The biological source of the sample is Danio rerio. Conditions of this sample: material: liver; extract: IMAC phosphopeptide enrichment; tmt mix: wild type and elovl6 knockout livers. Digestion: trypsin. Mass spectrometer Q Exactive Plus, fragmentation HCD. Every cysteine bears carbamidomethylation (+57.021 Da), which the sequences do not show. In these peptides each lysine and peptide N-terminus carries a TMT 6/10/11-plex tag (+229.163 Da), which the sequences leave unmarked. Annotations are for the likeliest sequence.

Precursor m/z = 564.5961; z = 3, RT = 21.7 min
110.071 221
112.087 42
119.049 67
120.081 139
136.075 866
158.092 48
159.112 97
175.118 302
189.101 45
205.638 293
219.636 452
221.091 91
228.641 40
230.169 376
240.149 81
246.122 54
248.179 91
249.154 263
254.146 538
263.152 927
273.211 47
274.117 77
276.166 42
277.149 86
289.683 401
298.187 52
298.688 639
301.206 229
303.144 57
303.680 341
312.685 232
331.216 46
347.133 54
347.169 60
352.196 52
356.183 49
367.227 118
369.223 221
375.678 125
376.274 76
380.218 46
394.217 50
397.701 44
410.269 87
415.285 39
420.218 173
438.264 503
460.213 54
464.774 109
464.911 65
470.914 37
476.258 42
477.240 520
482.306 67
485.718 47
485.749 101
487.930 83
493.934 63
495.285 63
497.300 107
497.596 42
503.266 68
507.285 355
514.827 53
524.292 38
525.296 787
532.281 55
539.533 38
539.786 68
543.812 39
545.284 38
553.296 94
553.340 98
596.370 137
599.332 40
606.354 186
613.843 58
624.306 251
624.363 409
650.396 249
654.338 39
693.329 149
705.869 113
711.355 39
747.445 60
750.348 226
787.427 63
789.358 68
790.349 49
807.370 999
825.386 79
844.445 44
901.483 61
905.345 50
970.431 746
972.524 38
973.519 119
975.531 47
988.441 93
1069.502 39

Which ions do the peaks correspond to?
| m/z | ion |
|---|---|
| 807.370 | y9-H3PO4+ |
| 263.152 | b3++ |
| 136.075 | Imm-Y |
| 525.296 | b3+ |
| 970.431 | y10-H3PO4+ |
| 254.146 | b3-H2O++ |
| 477.240 | y5+ |
| 438.264 | b2+ |
| 219.636 | b2++ |
| 624.363 | b4+ |
| 230.169 | intact tag |
| 507.285 | b3-H2O+ |
| 303.680 | b4-H2O++ |
| 175.118 | y1+ |
| 624.306 | y6+ |
| 312.685 | b4++ |
| 301.206 | b1+ |
| 750.348 | y8-H3PO4+ |
| 110.071 | Imm-H |
| 606.354 | b4-H2O+ |
| 420.218 | y4+ |
| 693.329 | y7-H3PO4+ |
| 120.081 | Imm-F |
| 596.370 | a4+ |
| 375.678 | y8-H3PO4++ |
| 497.300 | a3+ |
| 485.749 | b8-H3PO4++ |
| 221.091 | int(YG) |
| 410.269 | a2+ |
| 787.427 | b5+ |
| 347.169 | y7-H3PO4++ |
| 460.213 | y5-NH3+ |
| 394.217 | b5++ |
| 905.345 | y9+ |
| 158.092 | y1-NH3+ |
| 273.211 | a1+ |
| 485.718 | y10-H3PO4++ |
| 844.445 | b6+ |
| 112.087 | Imm-R-NH3 |
| 276.166 | y2+ |
| 1069.502 | y11-H3PO4+ |

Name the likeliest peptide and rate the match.
#1 AHSVYGGS[Phospho]FGGSTR (0.99)